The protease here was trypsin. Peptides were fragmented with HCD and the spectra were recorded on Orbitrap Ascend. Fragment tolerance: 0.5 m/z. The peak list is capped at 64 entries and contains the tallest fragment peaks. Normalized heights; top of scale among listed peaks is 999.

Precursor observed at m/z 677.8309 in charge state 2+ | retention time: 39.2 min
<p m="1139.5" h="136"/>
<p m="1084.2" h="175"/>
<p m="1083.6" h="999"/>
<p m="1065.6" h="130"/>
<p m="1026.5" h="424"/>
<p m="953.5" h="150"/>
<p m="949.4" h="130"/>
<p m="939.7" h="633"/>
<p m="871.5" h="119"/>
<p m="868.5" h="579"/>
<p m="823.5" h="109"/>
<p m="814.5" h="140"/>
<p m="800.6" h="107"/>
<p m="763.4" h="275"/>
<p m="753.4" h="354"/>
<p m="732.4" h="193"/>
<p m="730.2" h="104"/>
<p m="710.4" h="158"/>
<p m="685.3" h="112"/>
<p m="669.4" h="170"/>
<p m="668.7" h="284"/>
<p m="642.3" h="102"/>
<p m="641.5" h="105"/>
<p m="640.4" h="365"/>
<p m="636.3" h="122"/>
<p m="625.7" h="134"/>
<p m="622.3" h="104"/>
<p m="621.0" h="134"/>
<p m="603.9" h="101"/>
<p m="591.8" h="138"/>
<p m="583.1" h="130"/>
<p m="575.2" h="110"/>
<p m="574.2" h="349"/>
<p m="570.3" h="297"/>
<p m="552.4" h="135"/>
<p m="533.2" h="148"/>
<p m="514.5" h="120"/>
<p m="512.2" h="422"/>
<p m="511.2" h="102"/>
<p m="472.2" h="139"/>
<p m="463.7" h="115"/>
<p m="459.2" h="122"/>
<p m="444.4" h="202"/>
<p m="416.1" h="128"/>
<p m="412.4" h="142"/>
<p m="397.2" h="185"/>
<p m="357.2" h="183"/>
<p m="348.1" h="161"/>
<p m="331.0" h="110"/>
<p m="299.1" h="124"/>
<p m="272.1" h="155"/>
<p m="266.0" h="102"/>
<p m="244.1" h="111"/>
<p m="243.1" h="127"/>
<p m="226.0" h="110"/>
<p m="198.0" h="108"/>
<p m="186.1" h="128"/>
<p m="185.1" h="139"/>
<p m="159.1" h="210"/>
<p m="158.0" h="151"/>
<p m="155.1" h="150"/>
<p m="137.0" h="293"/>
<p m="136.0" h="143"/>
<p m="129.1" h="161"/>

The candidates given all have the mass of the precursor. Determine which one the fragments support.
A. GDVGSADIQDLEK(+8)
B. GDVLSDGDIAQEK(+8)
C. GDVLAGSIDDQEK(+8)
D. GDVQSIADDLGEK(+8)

Choice A (GDVGSADIQDLEK(+8)).

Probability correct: 99%
Assignments: y1-H2O 137.0, y1 or b2-H2O 155.1, b3 272.1, y3 397.2, b5 416.1, y4 512.2, y5-H2O 622.3, y5 640.4, y5 13C 641.5, parent-H2O++ 668.7, y6 753.4, y7 868.5, y8 939.7, y9 1026.5, y10-H2O 1065.6, y10 1083.6